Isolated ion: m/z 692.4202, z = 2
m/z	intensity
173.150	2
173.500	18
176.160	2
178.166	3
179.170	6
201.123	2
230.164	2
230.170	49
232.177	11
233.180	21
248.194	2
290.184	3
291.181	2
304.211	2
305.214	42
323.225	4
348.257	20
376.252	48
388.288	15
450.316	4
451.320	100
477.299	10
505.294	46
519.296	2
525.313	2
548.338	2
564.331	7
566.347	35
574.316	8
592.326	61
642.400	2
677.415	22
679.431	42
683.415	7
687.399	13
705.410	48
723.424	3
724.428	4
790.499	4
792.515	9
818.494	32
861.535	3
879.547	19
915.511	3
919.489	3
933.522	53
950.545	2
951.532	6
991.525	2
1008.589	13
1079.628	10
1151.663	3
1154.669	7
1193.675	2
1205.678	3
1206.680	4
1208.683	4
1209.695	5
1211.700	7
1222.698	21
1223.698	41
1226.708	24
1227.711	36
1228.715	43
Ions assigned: SI internal = 201.12; cleaved tag = 305.21; a1 = 348.26; b1 = 376.25; y1 = 451.32; a2 = 477.30; b2 = 505.29; y2-H2O = 548.34; a3 = 564.33; y2 = 566.35; b3-H2O = 574.32; b3 = 592.33; a4 = 677.42; y3 = 679.43; parent-H2O++ = 683.42; b4-H2O = 687.40; b4 = 705.41; a5 = 790.50; y4 = 792.52; b5 = 818.49; y5-H2O = 861.54; y5 = 879.55; b6-H2O = 915.51; b6 = 933.52; y6 = 1008.59
Putative peptide: [+304.2071]-AESILDK[+304.2071]
Confidence in the match: 99%
Mods: a TMTpro tag on the N-terminus and a TMTpro tag on K7; Calculated mass: 1382.8266 Da; Mass error: -0.6 ppm; Cleavages seen: 6 of 6; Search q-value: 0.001; Measured neutral mass: 1382.826 Da

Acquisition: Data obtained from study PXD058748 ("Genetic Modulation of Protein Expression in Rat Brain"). The biological material was derived from Rattus norvegicus. Sample conditions: material: whole brain. Proteins were cut into peptides with trypsin. Which instrument and fragmentation? Orbitrap Fusion and HCD.